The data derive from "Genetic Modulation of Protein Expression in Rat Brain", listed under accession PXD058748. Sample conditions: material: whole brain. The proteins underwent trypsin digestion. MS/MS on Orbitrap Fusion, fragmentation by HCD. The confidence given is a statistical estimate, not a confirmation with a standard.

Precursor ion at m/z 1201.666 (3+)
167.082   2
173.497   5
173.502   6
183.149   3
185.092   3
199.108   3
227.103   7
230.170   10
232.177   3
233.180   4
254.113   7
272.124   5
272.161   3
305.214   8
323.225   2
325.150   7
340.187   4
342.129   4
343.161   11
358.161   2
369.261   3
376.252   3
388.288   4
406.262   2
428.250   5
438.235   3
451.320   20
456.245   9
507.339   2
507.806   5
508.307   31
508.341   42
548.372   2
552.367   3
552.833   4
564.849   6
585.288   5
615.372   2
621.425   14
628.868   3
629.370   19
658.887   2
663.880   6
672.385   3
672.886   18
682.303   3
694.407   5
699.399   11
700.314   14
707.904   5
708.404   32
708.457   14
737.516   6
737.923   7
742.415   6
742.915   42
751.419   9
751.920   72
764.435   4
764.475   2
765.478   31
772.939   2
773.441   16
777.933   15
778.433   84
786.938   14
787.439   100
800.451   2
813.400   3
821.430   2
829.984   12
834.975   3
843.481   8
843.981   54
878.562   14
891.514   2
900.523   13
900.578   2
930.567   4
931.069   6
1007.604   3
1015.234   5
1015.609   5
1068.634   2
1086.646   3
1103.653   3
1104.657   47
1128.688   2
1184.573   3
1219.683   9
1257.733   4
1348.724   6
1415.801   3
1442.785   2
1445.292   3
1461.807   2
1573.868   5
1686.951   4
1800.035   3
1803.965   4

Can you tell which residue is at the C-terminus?
That is lysine (K).

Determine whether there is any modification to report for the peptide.
Yes, it bears a TMTpro tag on the N-terminus, a TMTpro tag on K1 and a TMTpro tag on K26.

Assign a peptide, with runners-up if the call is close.
  [+304.2071]-K[+304.2071]YDLESASAILPSSALEDPELGSLGK[+304.2071], 99%

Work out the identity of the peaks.
451.32 y1 | 508.34 y2 | 621.43 y3 | 708.46 y4 | 765.48 y5 | 878.56 y6 | 1007.60 y7 | 1104.66 y8 | 552.83 y8++ | 1219.68 y9 | 1348.72 y10 | 1461.81 y11 | 1803.97 y15 | 737.52 b1 | 369.26 b1++ | 900.58 b2 | 1015.61 b3 | 508.31 b3++ | 1128.69 b4 | 564.85 b4++ | 1257.73 b5 | 629.37 b5++ | 672.89 b6++ | 1415.80 b7 | 708.40 b7++ | 751.92 b8++ | 1573.87 b9 | 787.44 b9++ | 1686.95 b10 | 843.98 b10++ | 1800.04 b11 | 900.52 b11++ | 1086.65 y8-H2O | 663.88 b6-H2O++ | 699.40 b7-H2O++ | 742.92 b8-H2O++ | 778.43 b9-H2O++ | 834.98 b10-H2O++ | 891.51 b11-H2O++ | 167.08 internal PS-H2O | 185.09 internal PS | 199.11 internal PE-CO | 227.10 internal PE | 254.11 internal PSS-H2O | 272.12 internal PSS | 272.16 internal SAI | 340.19 internal PEL | 342.13 internal EDP | 343.16 internal PSSA | 358.16 internal DLE | 456.25 internal PSSAL | 585.29 internal PSSALE | 305.21 tag ion

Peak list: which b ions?
b1, b2, b3, b4, b5, b6, b7, b8, b9, b10 and b11.

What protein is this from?
Rab11 family-interacting protein 5 (Rab11fip5, A0A0G2K1W1), residues 202 to 227.

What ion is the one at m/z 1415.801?
The ion at m/z 1415.801 is b7, corresponding to the first 7 residues (KYDLESA), charge 1+.